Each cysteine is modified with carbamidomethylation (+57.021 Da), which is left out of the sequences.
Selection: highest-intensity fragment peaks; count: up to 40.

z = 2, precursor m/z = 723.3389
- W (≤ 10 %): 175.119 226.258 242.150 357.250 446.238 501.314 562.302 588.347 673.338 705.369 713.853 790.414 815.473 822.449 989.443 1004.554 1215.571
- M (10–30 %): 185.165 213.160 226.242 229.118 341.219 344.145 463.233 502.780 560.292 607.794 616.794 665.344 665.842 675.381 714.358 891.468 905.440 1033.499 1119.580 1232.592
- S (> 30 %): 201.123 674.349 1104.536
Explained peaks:
mz,ion
674.35,precursor-H3PO4++
201.12,a2
560.29,y10-H3PO4++
344.15,b3
675.38,y6
502.78,y9-H3PO4++
1119.58,y10-H3PO4
891.47,y8-H3PO4
229.12,b2
175.12,y1
822.45,y7
501.31,y4
1004.55,y9-H3PO4
989.44,y8
588.35,y5
446.24,y8-H3PO4++
First choice: DIDLS(ph)FSSPTKR
Chance of being right: 99%
Modifications: phosphorylation on S5
Chemical formula: C59H97N16O24P
Monoisotopic mass: 1444.6599 Da
Mass error: +2.3 ppm
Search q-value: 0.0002
Precursor neutral mass: 1444.663 Da
Looks chimeric with: VLQAQDDIVNAMK, charge 2, m/z 722.88; its peaks: b2 213.16, b3 341.22, y4 463.23, y5 562.30, y7 790.41, y8 905.44, y9 1033.50, y10 1104.54, y11 1232.59

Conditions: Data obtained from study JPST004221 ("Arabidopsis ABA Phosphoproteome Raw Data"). The origin of the sample is Arabidopsis thaliana. Sample details: strain: Col-0; genotype: wild type; material: root; treatment: abscisic acid (ABA); dose: 50 µM; time: 0 min; extract: phosphopeptide enrichment (HAMMOC). The digest was prepared with trypsin. For these measurements the instrument was Q Exactive and fragmentation was done by HCD.